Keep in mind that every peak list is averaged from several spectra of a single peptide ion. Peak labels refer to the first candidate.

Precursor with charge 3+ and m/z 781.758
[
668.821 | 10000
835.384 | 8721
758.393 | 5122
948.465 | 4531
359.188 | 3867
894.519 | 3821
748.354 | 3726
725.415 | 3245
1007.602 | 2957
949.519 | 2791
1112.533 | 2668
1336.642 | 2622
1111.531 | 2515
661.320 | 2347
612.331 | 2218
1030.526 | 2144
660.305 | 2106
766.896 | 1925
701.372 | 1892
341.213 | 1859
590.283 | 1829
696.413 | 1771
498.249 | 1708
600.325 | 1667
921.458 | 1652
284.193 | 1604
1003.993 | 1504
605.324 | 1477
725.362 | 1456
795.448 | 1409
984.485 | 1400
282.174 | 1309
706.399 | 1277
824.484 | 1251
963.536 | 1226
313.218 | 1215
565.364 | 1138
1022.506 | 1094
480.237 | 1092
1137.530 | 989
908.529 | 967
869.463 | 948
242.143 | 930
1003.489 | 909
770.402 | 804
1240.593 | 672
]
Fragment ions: int PIA = 282.174, b(3) = 284.193, int LSSA = 359.188, int PIASE = 498.249, b(6) = 565.364, y(4) = 590.283, y(11)-NH3^2 = 660.305, y(5) = 661.320, y(11)^2 = 668.821, y(12)^2 = 725.362, y(6) = 748.354, y(7) = 835.384, b(9) = 894.519, y(8) = 948.465, b(10) = 1007.602, y(18)^2 = 1030.526, y(9) = 1111.531, y(9) iso1 = 1112.533, y(11) = 1336.642
Plausible peptides:
- AIVPIASELLPQYLSSAEWQK: 0.99
Molecular formula: C109H171N25O32
Calculated monoisotopic mass: 2342.2522 Da
Explained intensity: 59%
Cleavages seen: 10 of 20

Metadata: Sample from Zea mays. Peptides were fragmented with CID.